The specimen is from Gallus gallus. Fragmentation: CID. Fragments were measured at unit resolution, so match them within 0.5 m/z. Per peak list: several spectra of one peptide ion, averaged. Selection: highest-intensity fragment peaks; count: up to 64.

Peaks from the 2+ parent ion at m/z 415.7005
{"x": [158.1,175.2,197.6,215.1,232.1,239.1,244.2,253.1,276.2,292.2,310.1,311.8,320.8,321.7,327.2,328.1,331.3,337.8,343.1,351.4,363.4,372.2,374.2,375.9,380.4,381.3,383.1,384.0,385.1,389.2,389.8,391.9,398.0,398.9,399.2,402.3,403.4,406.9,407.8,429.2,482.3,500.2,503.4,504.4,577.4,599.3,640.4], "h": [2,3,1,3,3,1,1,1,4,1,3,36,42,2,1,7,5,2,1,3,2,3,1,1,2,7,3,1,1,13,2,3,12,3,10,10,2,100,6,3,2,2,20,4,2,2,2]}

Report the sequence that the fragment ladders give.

For precursor m/z 415.7005 and charge 2+: neutral mass 829.386 Da.

y ladder as read from the C-terminus, with water plus a proton (19.018) as the base:
y1 175.2: +156.2 = R
y2 232.1: +56.9 = G
y3 331.3: +99.2 = V
y4 402.3: +71.0 = A
y5 503.4: +101.1 = T
y6 640.4: +137.0 = H
Last y -> MH+ (whole peptide): 190.0 = a mass that would fit C + S

The b series is read from the N-terminus and starts from a proton (1.007):
b(n) 328.1: +327.1 = residues left unassigned
b(n) 429.2: +101.1 = T
b(n) 500.2: +71.0 = A
Difference between MH+ less water and the last b ion: 312.2 = perhaps R + R

From these steps alone: [190.0]HTAVGR.

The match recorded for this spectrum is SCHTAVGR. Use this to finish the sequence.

190.0: SC, 190.041 by calculation
Calculated mass 829.386 Da; observed 829.386 Da.

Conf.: 0.99
Peak identities:
y1-NH3	158.1
y1	175.2
y2	232.1
b3-H2O	310.1
y6-H2O^2	311.8
y6^2	320.8
b3	328.1
y3	331.3
y7^2	372.2
y4	402.3
y4 isotope	403.4
precursor-H2O^2	406.9
b4	429.2
b5	500.2
y5	503.4
y5 isotope	504.4
y6	640.4